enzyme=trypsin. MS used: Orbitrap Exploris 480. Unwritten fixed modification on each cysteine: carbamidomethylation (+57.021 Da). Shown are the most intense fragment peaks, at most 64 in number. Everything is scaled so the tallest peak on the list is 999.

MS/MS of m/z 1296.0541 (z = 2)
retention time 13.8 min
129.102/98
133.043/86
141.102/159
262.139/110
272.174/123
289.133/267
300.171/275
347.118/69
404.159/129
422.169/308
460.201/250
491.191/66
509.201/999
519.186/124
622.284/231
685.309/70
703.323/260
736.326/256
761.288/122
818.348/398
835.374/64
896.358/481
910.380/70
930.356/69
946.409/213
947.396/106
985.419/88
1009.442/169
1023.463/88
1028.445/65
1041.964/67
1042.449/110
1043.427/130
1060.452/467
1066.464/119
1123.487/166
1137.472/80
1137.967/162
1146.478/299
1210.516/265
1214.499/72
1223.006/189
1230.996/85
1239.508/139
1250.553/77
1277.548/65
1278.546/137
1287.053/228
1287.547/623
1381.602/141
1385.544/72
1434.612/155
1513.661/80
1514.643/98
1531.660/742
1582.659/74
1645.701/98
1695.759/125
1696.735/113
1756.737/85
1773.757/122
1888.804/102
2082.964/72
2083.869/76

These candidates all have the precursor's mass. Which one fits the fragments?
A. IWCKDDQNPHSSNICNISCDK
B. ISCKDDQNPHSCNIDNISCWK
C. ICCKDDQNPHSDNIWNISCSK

A (IWCKDDQNPHSSNICNISCDK). Number of matched b and y ions: 29 for A, 2 for B and 2 for C.

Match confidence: very strong, 99%
Peaks accounted for:
- y1-H2O, 129.102
- Imm-C(cam), 133.043
- y2, 262.139
- a2, 272.174
- internal CK, 289.133
- b2, 300.171
- internal WC, 347.118
- y3-H2O, 404.159
- y3, 422.169
- b3, 460.201
- y4-H2O, 491.191
- y4, 509.201
- internal CKDD, 519.186
- y5, 622.284
- b5-H2O, 685.309
- b5, 703.323
- y6, 736.326
- b6, 818.348
- y7, 896.358
- b7, 946.409
- b16 2+, 985.419
- y8, 1009.442
- b17 2+, 1041.964
- b8-H2O, 1042.449
- b8-NH3, 1043.427
- b8, 1060.452
- y18 2+, 1066.464
- y9, 1123.487
- y19-H2O 2+, 1137.472
- y19-NH3 2+, 1137.967
- y19 2+, 1146.478
- y10, 1210.516
- b20-NH3 2+, 1214.499
- b20 2+, 1223.006
- y20-NH3 2+, 1230.996
- y20 2+, 1239.508
- b10-NH3, 1277.548
- prec-H2O 2+, 1287.053
- prec-NH3 2+, 1287.547
- b11, 1381.602
- y12, 1434.612
- y13-H2O, 1513.661
- y13-NH3, 1514.643
- y13, 1531.660
- b13, 1582.659
- y14, 1645.701
- b14, 1695.759
- y15-NH3, 1756.737
- y15, 1773.757
- y16, 1888.804